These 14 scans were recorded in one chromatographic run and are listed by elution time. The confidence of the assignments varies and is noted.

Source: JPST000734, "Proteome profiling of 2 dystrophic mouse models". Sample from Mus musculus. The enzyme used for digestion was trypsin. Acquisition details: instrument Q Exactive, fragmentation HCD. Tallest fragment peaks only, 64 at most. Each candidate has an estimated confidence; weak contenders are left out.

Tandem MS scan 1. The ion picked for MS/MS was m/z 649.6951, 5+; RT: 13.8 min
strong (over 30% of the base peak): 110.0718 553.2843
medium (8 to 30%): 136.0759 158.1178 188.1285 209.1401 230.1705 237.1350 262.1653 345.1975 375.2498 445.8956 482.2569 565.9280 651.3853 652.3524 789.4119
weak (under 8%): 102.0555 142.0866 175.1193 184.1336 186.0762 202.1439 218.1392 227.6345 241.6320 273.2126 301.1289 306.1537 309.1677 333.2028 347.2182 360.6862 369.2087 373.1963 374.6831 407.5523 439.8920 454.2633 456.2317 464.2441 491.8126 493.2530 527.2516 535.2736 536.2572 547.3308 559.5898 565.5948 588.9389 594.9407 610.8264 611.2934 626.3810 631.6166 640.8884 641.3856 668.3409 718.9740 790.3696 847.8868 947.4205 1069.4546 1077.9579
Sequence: (+229.16)-DHEHK(+229.16)DDEDDSEEDYHHVPSHGR picked at isotope +1
Posterior probability: 99%
Matched peaks: y1 +R 175.1193; y4 +SHG 456.2317; y5 +P 553.2843; y6 +V 652.3524; y7 +H 789.4119; b1 +(+229.16)-D 345.1975; b2 +H 482.2569; b2^2 241.6320; b3 +E 611.2934; b3^2 306.1537; b4^2 +H 374.6831; b5^3 +K(+229.16) 369.2087; b6^2 +D 610.8264; b6^3 407.5523; b7^2 +D 668.3409; b7^3 445.8956; b9^2 +ED 790.3696; b9^3 527.2516; b10^2 +D 847.8868; b10^3 565.5948; b14^2 1077.9579; b14^3 718.9740; y5-H2O 535.2736; y5-NH3 536.2572; b2-H2O 464.2441; b14-NH3^2 1069.4546; a2 454.2633; internal HV-CO 209.1401; internal HV 237.1350; internal YH 301.1289; immonium E 102.0555; immonium H 110.0718; immonium Y 136.0759; whole tag 230.1705; b10^3 13C 565.9280

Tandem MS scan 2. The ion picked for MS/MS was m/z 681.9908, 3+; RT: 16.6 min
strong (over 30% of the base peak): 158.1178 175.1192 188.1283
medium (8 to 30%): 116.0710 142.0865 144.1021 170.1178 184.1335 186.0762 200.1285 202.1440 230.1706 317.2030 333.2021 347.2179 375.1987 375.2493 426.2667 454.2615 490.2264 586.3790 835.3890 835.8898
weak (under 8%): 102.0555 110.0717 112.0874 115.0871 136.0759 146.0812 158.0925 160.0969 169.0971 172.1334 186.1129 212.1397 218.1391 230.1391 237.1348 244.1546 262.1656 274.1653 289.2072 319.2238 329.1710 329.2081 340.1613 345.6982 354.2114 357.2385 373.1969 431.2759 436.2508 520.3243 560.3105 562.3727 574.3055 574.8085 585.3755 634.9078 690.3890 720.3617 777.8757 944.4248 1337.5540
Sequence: (+229.16)-SHPRPAE(+14.02)EYEDDAER
Posterior probability: 40%
Competing matches: (+229.16)-SHPRPAEE(+14.02)YEDDAER, 40%
Matched peaks, assuming the first: y1 +R 175.1192; y3 +AE 375.1987; y4 +D 490.2264; y11 1337.5540; b1 +(+229.16)-S 317.2030; b2 +H 454.2615; b4^2 +PR 354.2114; b8^2 574.3055; b10^2 +YE 720.3617; b11^2 +D 777.8757; b12^2 +D 835.3890; y1-NH3 158.0925; b2-H2O 436.2508; b4-NH3 690.3890; b4-NH3^2 345.6982; a1 289.2072; a2 426.2667; immonium E 102.0555; immonium H 110.0717; immonium R-NH3 112.0874; immonium Y 136.0759; whole tag 230.1706; b12^2 13C 835.8898

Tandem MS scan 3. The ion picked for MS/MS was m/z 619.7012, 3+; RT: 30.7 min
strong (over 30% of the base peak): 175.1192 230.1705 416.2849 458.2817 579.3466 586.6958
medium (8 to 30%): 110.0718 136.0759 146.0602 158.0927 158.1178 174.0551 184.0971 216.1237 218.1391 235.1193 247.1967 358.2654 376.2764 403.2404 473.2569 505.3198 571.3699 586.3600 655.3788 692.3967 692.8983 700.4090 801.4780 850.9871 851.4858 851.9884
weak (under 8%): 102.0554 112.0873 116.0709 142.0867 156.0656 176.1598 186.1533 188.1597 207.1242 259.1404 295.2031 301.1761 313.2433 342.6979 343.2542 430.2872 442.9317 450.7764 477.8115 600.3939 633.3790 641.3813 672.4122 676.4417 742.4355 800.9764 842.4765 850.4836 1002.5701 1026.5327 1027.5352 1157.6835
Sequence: (+229.16)-K(+100.02)LEPNDK(+229.16)VVTR
Posterior probability: 90%
Matched peaks: y1 +R 175.1192; y5^2 416.2849; y8 +PND 1157.6835; y8^2 579.3466; b1 +(+229.16)-K(+100.02) 458.2817; b2 +L 571.3699; b3 +E 700.4090; b6 +PND 1026.5327; b7^2 +K(+229.16) 692.3967; y1-NH3 158.0927; y2-NH3 259.1404; a1 430.2872; a3 672.4122; immonium E 102.0554; immonium R-NH3 112.0873; whole tag 230.1705; b7^2 13C 692.8983; b6 13C 1027.5352

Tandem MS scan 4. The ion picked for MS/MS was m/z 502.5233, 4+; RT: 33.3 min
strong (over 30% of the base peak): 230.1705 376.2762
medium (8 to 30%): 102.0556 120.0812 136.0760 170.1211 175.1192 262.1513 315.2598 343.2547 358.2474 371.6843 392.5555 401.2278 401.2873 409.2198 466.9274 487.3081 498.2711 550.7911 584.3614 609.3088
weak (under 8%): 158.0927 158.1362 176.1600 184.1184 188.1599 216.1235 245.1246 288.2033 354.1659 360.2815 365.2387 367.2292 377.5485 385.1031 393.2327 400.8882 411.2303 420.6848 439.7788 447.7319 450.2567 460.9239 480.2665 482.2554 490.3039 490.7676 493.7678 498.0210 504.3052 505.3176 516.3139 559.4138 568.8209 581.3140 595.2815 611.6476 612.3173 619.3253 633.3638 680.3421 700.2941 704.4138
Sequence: (+229.16)-YSEALK(+229.16)DAQEK(+229.16) plus a calcium ion in place of two protons (+37.947 Da), site not determined
Posterior probability: 90%
Matched peaks: y1 +K(+229.16) 376.2762; y4^2 +AQE(+37.95) 371.6843; y8^3 466.9274; b1 +(+229.16)-Y 393.2327; b2 +S 480.2665; b3 +E 609.3088; b4 +A 680.3421; b7^2 +LK(+229.16)D 633.3638; y5-NH3^2 420.6848; a1 365.2387; a3 581.3140; p-H2O^4 498.0210; p-NH3^4 498.2711; immonium E 102.0556; immonium Y 136.0760; whole tag 230.1705

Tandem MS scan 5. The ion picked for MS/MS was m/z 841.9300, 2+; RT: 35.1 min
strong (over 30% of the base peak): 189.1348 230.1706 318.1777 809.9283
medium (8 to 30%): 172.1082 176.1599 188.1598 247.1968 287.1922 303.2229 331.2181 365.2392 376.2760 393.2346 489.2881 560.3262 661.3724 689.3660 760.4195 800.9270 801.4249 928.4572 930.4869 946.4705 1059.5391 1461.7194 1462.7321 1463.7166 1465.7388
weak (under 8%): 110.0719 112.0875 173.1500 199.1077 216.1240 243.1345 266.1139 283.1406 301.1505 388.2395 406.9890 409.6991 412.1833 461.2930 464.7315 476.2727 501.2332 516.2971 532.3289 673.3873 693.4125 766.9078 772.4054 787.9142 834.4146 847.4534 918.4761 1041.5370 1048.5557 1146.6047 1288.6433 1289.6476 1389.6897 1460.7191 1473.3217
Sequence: (+229.16)-TGTAEM(+15.99)SSILEER(+14.02)
Posterior probability: 85%
Competing matches: (+229.16)-TGTAEM(+15.99)SSILEE(+14.02)R, 5%
Matched peaks, assuming the first: y1 +R(+14.02) 189.1348; y2 +E 318.1777; y5 +ILE 673.3873; y6 +S 760.4195; y7 +S 847.4534; b1 +(+229.16)-T 331.2181; b2 +G 388.2395; b3 +T 489.2881; b4 +A 560.3262; b5 +E 689.3660; y1-NH3 172.1082; y2-NH3 301.1505; y8-CH4SO 930.4869; y9-CH4SO 1059.5391; y12-CH4SO 1288.6433; b6-CH4SO 772.4054; b8-CH4SO 946.4705; a1 303.2229; a3 461.2930; a4 532.3289; a5 661.3724; p-CH4SO^2 809.9283; whole tag 230.1706; y12-CH4SO 13C 1289.6476

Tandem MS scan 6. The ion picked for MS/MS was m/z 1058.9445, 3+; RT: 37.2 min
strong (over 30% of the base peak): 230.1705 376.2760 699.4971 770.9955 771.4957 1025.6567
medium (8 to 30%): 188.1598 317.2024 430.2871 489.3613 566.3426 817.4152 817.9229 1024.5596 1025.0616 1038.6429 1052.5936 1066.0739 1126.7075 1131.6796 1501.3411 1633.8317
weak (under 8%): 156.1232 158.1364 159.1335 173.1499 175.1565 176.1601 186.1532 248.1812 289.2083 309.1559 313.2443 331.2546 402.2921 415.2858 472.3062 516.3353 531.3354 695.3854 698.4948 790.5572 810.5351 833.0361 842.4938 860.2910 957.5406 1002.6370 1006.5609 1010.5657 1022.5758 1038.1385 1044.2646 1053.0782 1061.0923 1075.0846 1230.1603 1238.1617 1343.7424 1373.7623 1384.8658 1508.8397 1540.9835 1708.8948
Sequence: (+229.16)-SITQK(+229.16)DEEEDGK(+229.16)TPTQPLLK(+229.16) picked at isotope +1
Posterior probability: 99%
Matched peaks: y1 +K(+229.16) 376.2760; y2 +L 489.3613; y4 +PL 699.4971; y7 +PTQ 1025.6567; y8 +T 1126.7075; y10 +GK(+229.16) 1540.9835; y10^2 770.9955; b1 +(+229.16)-S 317.2024; b2 +I 430.2871; b3 +T 531.3354; b6 +QK(+229.16)D 1131.6796; b6^2 566.3426; b8^2 +EE 695.3854; b10 +ED 1633.8317; b10^2 817.4152; b12^2 +GK(+229.16) 1024.5596; b13^2 +T 1075.0846; b16^2 +PTQ 1238.1617; y5-NH3 810.5351; b13-H2O^2 1066.0739; a1 289.2083; a2 402.2921; internal GK(+229.16) 415.2858; internal GK(+229.16)T 516.3353; whole tag 230.1705; y10^2 13C 771.4957; b10^2 13C 817.9229; b12^2 13C 1025.0616

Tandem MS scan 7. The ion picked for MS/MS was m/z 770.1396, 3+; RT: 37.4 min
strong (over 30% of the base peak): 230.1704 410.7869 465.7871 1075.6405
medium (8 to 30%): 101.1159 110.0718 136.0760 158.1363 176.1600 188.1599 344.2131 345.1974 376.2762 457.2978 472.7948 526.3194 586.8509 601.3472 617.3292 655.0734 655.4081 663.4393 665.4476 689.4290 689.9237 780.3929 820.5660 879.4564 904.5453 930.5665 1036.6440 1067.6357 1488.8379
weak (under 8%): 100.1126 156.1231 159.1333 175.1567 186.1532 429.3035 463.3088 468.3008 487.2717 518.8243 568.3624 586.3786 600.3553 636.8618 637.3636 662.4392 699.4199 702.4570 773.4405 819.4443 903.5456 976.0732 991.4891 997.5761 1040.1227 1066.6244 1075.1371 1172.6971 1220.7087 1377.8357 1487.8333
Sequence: (+229.16)-DK(+229.16)LDLEVTDSK(+229.16)K(+229.16) picked at isotope +1
Posterior probability: 98%
Matched peaks: y1 +K(+229.16) 376.2762; y3 +SK(+229.16) 820.5660; y3^2 410.7869; y4^2 +D 468.3008; y5 +T 1036.6440; y5^2 518.8243; y6^2 +V 568.3624; y8 +LE 1377.8357; y8^2 689.4290; y11^3 +K(+229.16)LD 655.0734; b1 +(+229.16)-D 345.1974; b2 +K(+229.16) 702.4570; b4 +LD 930.5665; b4^2 465.7871; b6 +LE 1172.6971; b6^2 586.8509; b9 +VTD 1487.8333; internal K(+229.16)LD 586.3786; whole tag 230.1704; y11^3 13C 655.4081; b9 13C 1488.8379

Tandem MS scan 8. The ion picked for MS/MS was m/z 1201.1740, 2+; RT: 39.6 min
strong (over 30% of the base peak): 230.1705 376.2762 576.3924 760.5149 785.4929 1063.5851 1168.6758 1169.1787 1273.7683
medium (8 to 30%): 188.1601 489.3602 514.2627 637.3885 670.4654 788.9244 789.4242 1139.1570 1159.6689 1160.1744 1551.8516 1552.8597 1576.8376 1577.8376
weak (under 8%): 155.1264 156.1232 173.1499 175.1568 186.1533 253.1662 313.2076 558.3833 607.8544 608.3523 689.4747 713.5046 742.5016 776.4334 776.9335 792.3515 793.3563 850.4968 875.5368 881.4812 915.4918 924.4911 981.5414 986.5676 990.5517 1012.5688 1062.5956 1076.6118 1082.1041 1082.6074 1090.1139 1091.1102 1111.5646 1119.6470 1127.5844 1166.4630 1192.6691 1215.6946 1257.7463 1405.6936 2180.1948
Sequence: (+229.16)-M(+15.99)K(+229.16)DYDLREDAISIK(+229.16) picked at isotope +1
Posterior probability: 99%
Matched peaks: y1 +K(+229.16) 376.2762; y2 +I 489.3602; y3 +S 576.3924; y4 +I 689.4747; y5 +A 760.5149; y6 +D 875.5368; y9 +LRE 1273.7683; y9^2 637.3885; y11 +YD 1551.8516; y11^2 776.4334; b5 1127.5844; y3-H2O 558.3833; y5-H2O 742.5016; y7-H2O 986.5676; b2-CH4SO 670.4654; b3-CH4SO 785.4929; b5-CH4SO 1063.5851; b9-CH4SO 1576.8376; p-CH4SO^2 1168.6758; internal DLRE 514.2627; whole tag 230.1705; y11^2 13C 776.9335; p-CH4SO^2 13C 1169.1787; y11 13C 1552.8597; b9-CH4SO 13C 1577.8376

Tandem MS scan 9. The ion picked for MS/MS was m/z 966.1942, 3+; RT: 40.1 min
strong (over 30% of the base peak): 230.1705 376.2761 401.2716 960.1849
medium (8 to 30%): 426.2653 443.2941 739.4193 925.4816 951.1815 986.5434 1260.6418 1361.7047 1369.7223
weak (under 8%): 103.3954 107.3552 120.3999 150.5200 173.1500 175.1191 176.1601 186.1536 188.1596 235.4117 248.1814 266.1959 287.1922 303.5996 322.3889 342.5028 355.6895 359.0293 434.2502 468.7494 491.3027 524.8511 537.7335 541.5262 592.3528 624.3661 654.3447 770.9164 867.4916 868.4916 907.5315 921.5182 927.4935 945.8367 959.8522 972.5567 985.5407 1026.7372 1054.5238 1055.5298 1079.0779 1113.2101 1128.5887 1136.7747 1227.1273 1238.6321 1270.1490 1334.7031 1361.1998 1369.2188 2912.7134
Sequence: (+229.16)-GRPTPEITWSK(+229.16)EEGEFTDK(+229.16) picked at isotope +2
Posterior probability: 99%
Matched peaks: y1 +K(+229.16) 376.2761; y2 +D 491.3027; y3 +T 592.3528; y4 +F 739.4193; y6 +GE 925.4816; y7 +E 1054.5238; y9^2 +K(+229.16)E 770.9164; b1 +(+229.16)-G 287.1922; b2 +R 443.2941; b6 867.4916; b6^2 434.2502; b13^2 985.5407; b2-NH3 426.2653; b4-NH3 624.3661; p-NH3^3 959.8522; whole tag 230.1705; b6 13C 868.4916; p-NH3^3 13C 960.1849; y7 13C 1055.5298

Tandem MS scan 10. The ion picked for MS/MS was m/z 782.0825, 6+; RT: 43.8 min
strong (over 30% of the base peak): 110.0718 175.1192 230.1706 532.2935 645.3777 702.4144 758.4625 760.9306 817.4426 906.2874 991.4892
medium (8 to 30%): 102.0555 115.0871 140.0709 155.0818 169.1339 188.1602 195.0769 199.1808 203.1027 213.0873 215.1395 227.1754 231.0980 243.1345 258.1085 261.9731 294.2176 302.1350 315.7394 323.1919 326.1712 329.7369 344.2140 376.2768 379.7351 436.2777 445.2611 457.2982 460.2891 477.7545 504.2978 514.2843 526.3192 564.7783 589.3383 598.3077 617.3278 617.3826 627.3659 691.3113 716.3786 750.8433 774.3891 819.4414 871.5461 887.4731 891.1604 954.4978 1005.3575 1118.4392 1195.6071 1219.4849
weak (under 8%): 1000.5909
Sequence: (+229.16)-TNSILLETEAADLGNEDHNK(+229.16)K(+229.16)PGTPGTPGSHDLETALR picked at isotope +1
Posterior probability: 45%
Competing matches: (+229.16)-TNSILLETEAADLGNEDHN(+0.98)K(+229.16)K(+229.16)PGTPGTPGSHDLETALR, 25%; (+229.16)-TNSILLETEAADLGN(+0.98)EDHNK(+229.16)K(+229.16)PGTPGTPGSHDLETALR, 20%
Matched peaks, assuming the first: y1 +R 175.1192; y4 +TAL 460.2891; y6 +LE 702.4144; y7 +D 817.4426; y8 +H 954.4978; y8^2 477.7545; y11 +PGS 1195.6071; y11^2 598.3077; y21^3 891.1604; b2 +(+229.16)-TN 445.2611; b3 +S 532.2935; b4 +I 645.3777; b5 +L 758.4625; b6 +L 871.5461; b7 +E 1000.5909; b3-H2O 514.2843; b4-H2O 627.3659; a3 504.2978; a4 617.3826; internal PG 155.0818; internal IL-CO 199.1808; internal ET-CO 203.1027; internal ET-H2O 213.0873; internal LE-CO 215.1395; internal IL 227.1754; internal ET 231.0980; internal LE 243.1345; internal AAD 258.1085; internal TEA 302.1350; immonium E 102.0555; immonium H 110.0718; whole tag 230.1706

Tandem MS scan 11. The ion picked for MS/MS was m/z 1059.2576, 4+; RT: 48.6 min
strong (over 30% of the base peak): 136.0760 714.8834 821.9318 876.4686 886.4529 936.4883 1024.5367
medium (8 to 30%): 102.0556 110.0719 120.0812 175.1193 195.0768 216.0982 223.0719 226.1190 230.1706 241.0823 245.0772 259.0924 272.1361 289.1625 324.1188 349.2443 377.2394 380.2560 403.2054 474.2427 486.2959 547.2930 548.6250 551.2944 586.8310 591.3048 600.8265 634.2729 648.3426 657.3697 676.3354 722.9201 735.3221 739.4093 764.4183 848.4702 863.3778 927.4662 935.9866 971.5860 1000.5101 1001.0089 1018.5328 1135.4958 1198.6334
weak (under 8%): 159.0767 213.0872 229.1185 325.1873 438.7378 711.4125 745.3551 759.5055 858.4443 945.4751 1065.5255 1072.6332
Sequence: (+229.16)-FPQHHPQVIDVDEVEETGVVFSYNTGSQQTC(+57.02)ANNR picked at isotope +2
Posterior probability: 98%
Matched peaks: y1 +R 175.1193; y2 +N 289.1625; y3 +N 403.2054; y4 +A 474.2427; y5 +C(+57.02) 634.2729; y6 +T 735.3221; y7 +Q 863.3778; y10 +GSQ 1135.4958; b1 +(+229.16)-F 377.2394; b4 +PQH 739.4093; b5 +H 876.4686; b5^2 438.7378; b7^2 +PQ 551.2944; b8^2 +V 600.8265; b9^2 +I 657.3697; b10^2 +D 714.8834; b11^2 +V 764.4183; b12^2 +D 821.9318; b13^2 +E 886.4529; b13^3 591.3048; b14^2 +V 935.9866; b15^2 +E 1000.5101; y2-NH3 272.1361; b14-NH3^2 927.4662; a1 349.2443; a4 711.4125; a5 848.4702; internal TG 159.0767; internal NT 216.0982; internal PQ 226.1190; internal ID 229.1185; internal EE-H2O 241.0823; internal DE 245.0772; internal EE 259.0924; internal PQV 325.1873; immonium E 102.0556; immonium H 110.0719; immonium F 120.0812; immonium Y 136.0760; whole tag 230.1706; b14^2 13C 936.4883; b15^2 13C 1001.0089

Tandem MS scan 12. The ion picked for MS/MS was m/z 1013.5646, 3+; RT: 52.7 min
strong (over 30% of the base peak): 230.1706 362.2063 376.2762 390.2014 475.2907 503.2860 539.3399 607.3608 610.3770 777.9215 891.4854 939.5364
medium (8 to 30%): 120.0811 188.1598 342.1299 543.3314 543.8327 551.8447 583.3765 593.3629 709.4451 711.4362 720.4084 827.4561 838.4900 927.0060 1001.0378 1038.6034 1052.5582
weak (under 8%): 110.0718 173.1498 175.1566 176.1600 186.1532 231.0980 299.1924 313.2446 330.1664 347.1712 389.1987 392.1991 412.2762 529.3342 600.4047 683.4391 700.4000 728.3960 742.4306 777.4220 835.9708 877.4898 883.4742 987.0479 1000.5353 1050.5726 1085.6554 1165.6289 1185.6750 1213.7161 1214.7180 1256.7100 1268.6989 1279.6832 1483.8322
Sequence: (+229.16)-C(+57.02)IPQK(+229.16)QPEDVQAFVTEVAYK(+229.16) picked at isotope +1
Posterior probability: 99%
Matched peaks: y1 +K(+229.16) 376.2762; y2 +Y 539.3399; y3 +A 610.3770; y4 +V 709.4451; y5 +E 838.4900; y6 +T 939.5364; y7 +V 1038.6034; y8 +F 1185.6750; y9 +A 1256.7100; y11 +VQ 1483.8322; b1 +(+229.16)-C(+57.02) 390.2014; b2 +I 503.2860; b4 +PQ 728.3960; b5 +K(+229.16) 1085.6554; b5^2 543.3314; b6 +Q 1213.7161; b6^2 607.3608; b8^2 +PE 720.4084; b9^2 +D 777.9215; b10^2 +V 827.4561; b11^2 +Q 891.4854; b12^2 +A 927.0060; b13^2 +F 1000.5353; a1 362.2063; a2 475.2907; a4 700.4000; internal TE 231.0980; internal VTE 330.1664; internal PED 342.1299; internal QAF 347.1712; internal PQK(+229.16) 583.3765; internal PQK(+229.16)Q 711.4362; immonium F 120.0811; whole tag 230.1706; b5^2 13C 543.8327; b13^2 13C 1001.0378; b6 13C 1214.7180

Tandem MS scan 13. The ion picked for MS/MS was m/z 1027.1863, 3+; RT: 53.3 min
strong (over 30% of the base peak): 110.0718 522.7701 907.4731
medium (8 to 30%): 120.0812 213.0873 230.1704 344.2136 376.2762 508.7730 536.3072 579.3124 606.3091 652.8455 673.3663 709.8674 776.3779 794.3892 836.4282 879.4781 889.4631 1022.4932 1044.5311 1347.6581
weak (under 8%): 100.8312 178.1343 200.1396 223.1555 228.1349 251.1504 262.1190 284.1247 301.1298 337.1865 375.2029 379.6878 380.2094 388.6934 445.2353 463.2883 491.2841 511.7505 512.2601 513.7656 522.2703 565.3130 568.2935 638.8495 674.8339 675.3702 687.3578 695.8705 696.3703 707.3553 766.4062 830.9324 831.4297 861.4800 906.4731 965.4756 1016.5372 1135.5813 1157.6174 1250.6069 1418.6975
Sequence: (+229.16)-NFDTSLHIFNLEAPDIGEYHC(+57.02)K(+229.16) picked at isotope +1
Posterior probability: 99%
Matched peaks: y1 +K(+229.16) 376.2762; y2 +C(+57.02) 536.3072; y3 +H 673.3663; y3^2 337.1865; y4 +Y 836.4282; y5 +E 965.4756; y6 +G 1022.4932; y6^2 511.7505; y7 +I 1135.5813; y7^2 568.2935; y8 +D 1250.6069; y9 +P 1347.6581; y10 +A 1418.6975; b1 +(+229.16)-N 344.2136; b2 +F 491.2841; b3 +D 606.3091; b4 +T 707.3553; b5 +S 794.3892; b6 +L 907.4731; b7 +H 1044.5311; b7^2 522.7701; b8 +I 1157.6174; b8^2 579.3124; b9^2 +F 652.8455; b10^2 +N 709.8674; b11^2 +L 766.4062; b12^2 +E 830.9324; b5-H2O 776.3779; b6-H2O 889.4631; b7-H2O^2 513.7656; a2 463.2883; a6 879.4781; a7 1016.5372; internal NL-CO 200.1396; internal PD 213.0873; internal LH-CO 223.1555; internal NL 228.1349; internal LH 251.1504; internal FN 262.1190; internal APD 284.1247; internal YH 301.1298; internal IFN 375.2029; internal HIFN 512.2601; immonium H 110.0718; immonium F 120.0812; whole tag 230.1704; b12^2 13C 831.4297

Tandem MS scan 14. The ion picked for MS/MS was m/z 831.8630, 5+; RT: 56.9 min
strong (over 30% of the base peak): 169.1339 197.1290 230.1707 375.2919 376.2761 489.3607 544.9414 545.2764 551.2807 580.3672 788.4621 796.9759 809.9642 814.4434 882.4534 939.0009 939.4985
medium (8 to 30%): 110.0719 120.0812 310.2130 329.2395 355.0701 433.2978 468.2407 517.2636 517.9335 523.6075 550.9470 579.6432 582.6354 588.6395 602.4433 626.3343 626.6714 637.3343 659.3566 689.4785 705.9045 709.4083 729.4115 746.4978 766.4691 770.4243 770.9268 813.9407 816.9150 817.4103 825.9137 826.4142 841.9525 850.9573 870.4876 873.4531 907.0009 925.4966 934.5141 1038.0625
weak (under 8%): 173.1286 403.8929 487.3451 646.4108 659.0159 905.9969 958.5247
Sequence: (+229.16)-AM(+15.99)ESHK(+229.16)DEFTIIPVLVGALSESK(+229.16)EQEFGK(+229.16) picked at isotope +3
Posterior probability: 95%
Matched peaks: y1 +K(+229.16) 376.2761; y2 +G 433.2978; y3 +F 580.3672; y4 +E 709.4083; y8^2 705.9045; y9^2 +E 770.4243; y10^2 +S 813.9407; y11^2 +L 870.4876; y12^2 +A 905.9969; y13^2 +G 934.5141; b7^2 637.3343; b8^3 +E 468.2407; b9^3 +F 517.2636; b10^2 +T 825.9137; b10^3 550.9470; b11^2 +I 882.4534; b11^3 588.6395; b12^2 +I 939.0009; b12^3 626.3343; b10-H2O^2 816.9150; b11-H2O^2 873.4531; internal IPV 310.2130; immonium H 110.0719; immonium F 120.0812; whole tag 230.1707; b10^3 13C 551.2807; b12^3 13C 626.6714; y9^2 13C 770.9268; y10^2 13C 814.4434; b10-H2O^2 13C 817.4103; b10^2 13C 826.4142; b12^2 13C 939.4985